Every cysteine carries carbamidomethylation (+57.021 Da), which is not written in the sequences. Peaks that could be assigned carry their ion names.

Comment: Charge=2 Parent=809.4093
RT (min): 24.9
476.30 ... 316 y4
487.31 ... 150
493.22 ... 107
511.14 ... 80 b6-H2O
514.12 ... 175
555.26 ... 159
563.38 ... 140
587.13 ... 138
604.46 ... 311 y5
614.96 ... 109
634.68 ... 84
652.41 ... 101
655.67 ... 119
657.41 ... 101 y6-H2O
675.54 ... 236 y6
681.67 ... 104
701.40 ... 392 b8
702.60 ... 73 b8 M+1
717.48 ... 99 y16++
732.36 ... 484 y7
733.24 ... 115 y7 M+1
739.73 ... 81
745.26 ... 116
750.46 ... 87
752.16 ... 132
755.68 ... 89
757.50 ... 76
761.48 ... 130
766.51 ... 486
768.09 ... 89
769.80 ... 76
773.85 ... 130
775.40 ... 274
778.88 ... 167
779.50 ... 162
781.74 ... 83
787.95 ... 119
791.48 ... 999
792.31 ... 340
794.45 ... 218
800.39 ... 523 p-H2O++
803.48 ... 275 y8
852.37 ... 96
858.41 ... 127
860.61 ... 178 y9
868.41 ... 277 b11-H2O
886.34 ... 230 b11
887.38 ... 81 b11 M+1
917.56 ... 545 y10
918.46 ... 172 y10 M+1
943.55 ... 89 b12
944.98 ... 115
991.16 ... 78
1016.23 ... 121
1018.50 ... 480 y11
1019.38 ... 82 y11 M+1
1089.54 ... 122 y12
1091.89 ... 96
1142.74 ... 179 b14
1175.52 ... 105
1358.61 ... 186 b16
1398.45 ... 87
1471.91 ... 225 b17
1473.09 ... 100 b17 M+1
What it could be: {"AIAGSEATGGAGAQTDIK": "99%"}
Modifications: none; Formula: C66H112N20O27; Theoretical neutral mass: 1616.8006 Da; Error: +2.1 ppm; Matched intensity: 50%; Bonds covered: 12 of 17; Protein: pyridoxal kinase (H641_06870, U1FAH6); Location: 7-24; Observed mass: 1616.804 Da; Residues the ladder does not order: A1-I2, A3-E6, T15-D16

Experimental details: This one is from Cutibacterium granulosum DSM 20700. enzyme=trypsin. Instrument: Orbitrap Fusion Lumos (fragmentation by CID). MS2 resolution: low (0.5 m/z tolerance).